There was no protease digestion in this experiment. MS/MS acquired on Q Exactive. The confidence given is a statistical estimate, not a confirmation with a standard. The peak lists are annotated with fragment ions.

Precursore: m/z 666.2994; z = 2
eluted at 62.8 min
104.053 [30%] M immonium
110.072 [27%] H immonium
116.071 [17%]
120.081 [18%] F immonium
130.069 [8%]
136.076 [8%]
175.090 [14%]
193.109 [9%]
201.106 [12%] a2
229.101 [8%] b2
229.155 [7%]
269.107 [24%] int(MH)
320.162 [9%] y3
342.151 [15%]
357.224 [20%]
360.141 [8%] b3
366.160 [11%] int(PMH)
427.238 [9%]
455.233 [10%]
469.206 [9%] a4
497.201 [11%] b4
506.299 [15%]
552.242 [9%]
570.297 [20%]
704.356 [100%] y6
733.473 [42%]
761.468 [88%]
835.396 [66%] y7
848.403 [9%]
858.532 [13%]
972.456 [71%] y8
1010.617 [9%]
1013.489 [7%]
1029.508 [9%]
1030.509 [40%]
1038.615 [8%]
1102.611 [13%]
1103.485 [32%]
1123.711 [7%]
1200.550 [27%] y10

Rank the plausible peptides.
MPMHMPRMPGF
Posterior probability: 0.99
Not ruled out: nothing close

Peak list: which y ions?
y3, y6, y7, y8 and y10.

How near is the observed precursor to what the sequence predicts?
The theoretical value, m/z 666.2976, yields a relative error of +2.7 ppm.